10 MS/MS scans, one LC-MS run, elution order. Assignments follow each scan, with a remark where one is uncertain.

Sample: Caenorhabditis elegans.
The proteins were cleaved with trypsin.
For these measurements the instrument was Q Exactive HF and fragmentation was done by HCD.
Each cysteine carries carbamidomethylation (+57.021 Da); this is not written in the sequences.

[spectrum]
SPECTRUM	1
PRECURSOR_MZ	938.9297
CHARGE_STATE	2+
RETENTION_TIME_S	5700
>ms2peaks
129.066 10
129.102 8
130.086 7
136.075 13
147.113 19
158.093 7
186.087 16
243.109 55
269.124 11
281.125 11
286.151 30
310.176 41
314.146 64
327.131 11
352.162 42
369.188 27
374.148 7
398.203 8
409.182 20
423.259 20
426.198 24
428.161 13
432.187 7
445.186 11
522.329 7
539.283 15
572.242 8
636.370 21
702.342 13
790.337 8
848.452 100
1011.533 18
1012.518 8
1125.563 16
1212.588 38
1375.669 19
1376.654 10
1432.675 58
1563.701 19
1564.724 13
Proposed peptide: GANAMGYSNYPDNVIYK
Chance of being right: 0.99
Not ruled out: -
Annotation:
y7	848.45
b4	314.15
y12	1432.68
b3	243.11
y2	310.18
y10	1212.59
a4	286.15
internal-PDNV	426.20
y5	636.37
y3	423.26
y1	147.11
internal-AN	186.09
y9	1125.56
internal-PDNVI	539.28
b5-NH3	428.16
Y immonium	136.08
internal-PDNVIY	702.34
internal-PDN	327.13
b5	445.19
b2	129.07
y1-H2O	129.10
y1-NH3	130.09
internal-AN-CO	158.09
y4	522.33
internal-NAMG	374.15

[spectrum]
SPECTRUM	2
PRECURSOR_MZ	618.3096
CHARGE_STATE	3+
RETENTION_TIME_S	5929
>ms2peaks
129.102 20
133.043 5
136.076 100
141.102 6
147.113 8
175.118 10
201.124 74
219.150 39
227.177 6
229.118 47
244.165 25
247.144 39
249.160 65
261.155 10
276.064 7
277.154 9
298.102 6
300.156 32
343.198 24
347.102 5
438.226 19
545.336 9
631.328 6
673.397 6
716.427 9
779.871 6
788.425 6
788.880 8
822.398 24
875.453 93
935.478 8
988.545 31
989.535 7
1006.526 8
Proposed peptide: YIEADCLLSDQELKR
Chance of being right: 0.99
Not ruled out: -
Annotation:
Y immonium	136.08
y7	875.45
internal-LS	201.12
a2	249.16
y8	988.55
y7^2+	438.23
y1	175.12
y4	545.34
b2	277.15
y13^2+	788.88
internal-DC	276.06
y6	788.43
y10^2+	631.33
y13-H2O^2+	779.87
y5	673.40
internal-ADC	347.10
C(cam) immonium	133.04

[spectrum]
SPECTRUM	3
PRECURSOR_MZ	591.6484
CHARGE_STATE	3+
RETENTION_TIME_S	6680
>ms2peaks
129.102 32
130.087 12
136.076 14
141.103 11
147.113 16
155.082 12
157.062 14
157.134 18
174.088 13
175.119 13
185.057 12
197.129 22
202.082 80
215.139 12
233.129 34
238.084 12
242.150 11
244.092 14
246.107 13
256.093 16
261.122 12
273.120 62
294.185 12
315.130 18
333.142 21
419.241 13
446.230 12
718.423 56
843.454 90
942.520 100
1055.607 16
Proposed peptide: NSAISSSAIVSSIHLMR
Chance of being right: 0.90
Not ruled out: -
Annotation:
y8	942.52
y7	843.45
b2	202.08
b3	273.12
internal-SSSA	333.14
b3-NH3	256.09
y9	1055.61
y1	175.12
y3	419.24
a2	174.09
internal-SSA	246.11
b2-NH3	185.06

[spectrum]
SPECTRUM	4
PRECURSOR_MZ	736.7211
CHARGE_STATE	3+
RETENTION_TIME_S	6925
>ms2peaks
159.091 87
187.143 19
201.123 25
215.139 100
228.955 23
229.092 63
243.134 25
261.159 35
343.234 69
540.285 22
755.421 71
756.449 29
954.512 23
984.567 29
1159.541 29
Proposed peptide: LENNIDPEWLEVDVAKPVK
Chance of being right: 0.90
Not ruled out: -
Annotation:
a2	215.14
W immonium	159.09
y13^2+	755.42
y3	343.23
internal-NN	229.09
y7	756.45
y9	984.57
b2	243.13

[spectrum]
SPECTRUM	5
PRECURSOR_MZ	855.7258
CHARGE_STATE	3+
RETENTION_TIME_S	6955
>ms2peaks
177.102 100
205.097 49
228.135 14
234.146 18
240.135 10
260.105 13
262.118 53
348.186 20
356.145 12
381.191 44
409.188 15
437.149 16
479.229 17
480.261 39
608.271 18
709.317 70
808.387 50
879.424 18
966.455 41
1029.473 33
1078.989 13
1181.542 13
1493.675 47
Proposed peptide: GFGFVCFEKPEEATSAVTEMNSK
Chance of being right: 0.99
Not ruled out: -
Annotation:
a2	177.10
y6	709.32
b3	262.12
y7	808.39
b2	205.10
y14	1493.68
a4	381.19
y9	966.46
y18^2+	1029.47
y3	348.19
y5	608.27
y8	879.42
y2	234.15
y4	479.23
internal-CFE	437.15
b4	409.19
y19^2+	1078.99
internal-VC	260.11
internal-PEE	356.15

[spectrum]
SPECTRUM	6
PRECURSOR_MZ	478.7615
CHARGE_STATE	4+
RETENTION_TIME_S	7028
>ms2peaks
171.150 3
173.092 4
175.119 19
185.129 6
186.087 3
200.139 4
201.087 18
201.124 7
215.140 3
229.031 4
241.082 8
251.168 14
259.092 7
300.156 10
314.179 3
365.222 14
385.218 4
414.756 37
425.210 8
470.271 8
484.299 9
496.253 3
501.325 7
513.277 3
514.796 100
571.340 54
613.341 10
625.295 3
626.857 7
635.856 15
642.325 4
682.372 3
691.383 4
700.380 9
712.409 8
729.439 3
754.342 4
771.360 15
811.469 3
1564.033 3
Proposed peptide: AKNAQEELAEVVEGLRR
Chance of being right: 0.99
Not ruled out: -
Annotation:
y9^2+	514.80
y10^2+	571.34
y7^2+	414.76
y1	175.12
internal-AE	201.09
y11^2+	635.86
b7	771.36
y6^2+	365.22
y4^2+	251.17
internal-AEV	300.16
y5-NH3	613.34
y12^2+	700.38
y4-NH3	484.30
y6-NH3	712.41
y8-H2O^2+	470.27
internal-EE-H2O	241.08
y11-H2O^2+	626.86
y4	501.33
internal-EE	259.09
internal-LA	185.13
b7-NH3	754.34
b2	200.14
internal-AE-CO	173.09
b6	642.33
b4	385.22
y12-H2O^2+	691.38
b6-NH3	625.30
y6	729.44
internal-NA	186.09
b5	513.28
b5-NH3	496.25
y7-NH3	811.47
b3	314.18

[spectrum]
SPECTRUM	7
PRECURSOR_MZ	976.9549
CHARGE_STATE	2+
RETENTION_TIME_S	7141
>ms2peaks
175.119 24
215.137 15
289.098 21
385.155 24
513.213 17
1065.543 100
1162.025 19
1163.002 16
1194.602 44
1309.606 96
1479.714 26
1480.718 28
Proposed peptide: ELCAGIDEPMSESLVFR
Chance of being right: 0.90
Not ruled out: -
Annotation:
y9	1065.54
y11	1309.61
y10	1194.60
y13 M+1	1480.72
y13	1479.71
y1	175.12
b3-H2O	385.16
internal-CAG	289.10
b5-H2O	513.21
a2	215.14

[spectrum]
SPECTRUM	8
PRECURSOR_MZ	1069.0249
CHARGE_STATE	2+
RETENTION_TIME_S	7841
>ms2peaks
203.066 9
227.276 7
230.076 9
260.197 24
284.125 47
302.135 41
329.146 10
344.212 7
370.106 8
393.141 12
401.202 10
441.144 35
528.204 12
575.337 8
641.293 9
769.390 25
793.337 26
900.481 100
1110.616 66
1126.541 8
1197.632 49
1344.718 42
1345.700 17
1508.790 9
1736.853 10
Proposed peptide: DSVVDNYFSPLPNNSDLKL
Chance of being right: 0.99
Not ruled out: -
Annotation:
y8	900.48
y10	1110.62
b3-H2O	284.13
y12	1344.72
b3	302.14
b7	793.34
y2	260.20
internal-DNY	393.14
internal-PNNSD	528.20
b4	401.20
internal-VDN	329.15
y15	1736.85
b2	203.07
internal-DN	230.08
internal-PNNSDL	641.29
y5	575.34

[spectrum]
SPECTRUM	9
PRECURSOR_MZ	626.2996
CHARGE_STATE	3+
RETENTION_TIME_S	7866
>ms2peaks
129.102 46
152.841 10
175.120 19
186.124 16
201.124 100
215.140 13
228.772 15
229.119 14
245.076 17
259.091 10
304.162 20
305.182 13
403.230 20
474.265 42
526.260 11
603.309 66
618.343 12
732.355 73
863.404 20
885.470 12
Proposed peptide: GKLEQTLDEMEEAVER
Chance of being right: 0.90
Not ruled out: -
Annotation:
internal-LD-CO	201.12
y6	732.36
y5	603.31
y4	474.27
y3	403.23
y2	304.16
y1	175.12
internal-DE	245.08
b2	186.12
internal-LD	229.12
internal-TL	215.14
b8	885.47
internal-EE	259.09

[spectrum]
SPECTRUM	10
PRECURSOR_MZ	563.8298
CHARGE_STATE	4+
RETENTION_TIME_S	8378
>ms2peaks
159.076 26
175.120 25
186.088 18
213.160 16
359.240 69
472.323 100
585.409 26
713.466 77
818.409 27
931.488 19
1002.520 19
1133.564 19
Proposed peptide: KKEDPINSIVSGGLTGALLAIR
Chance of being right: 0.60
Not ruled out: -
Annotation:
y4	472.32
y7	713.47
y3	359.24
y5	585.41
internal-TG	159.08
y1	175.12
internal-IV	213.16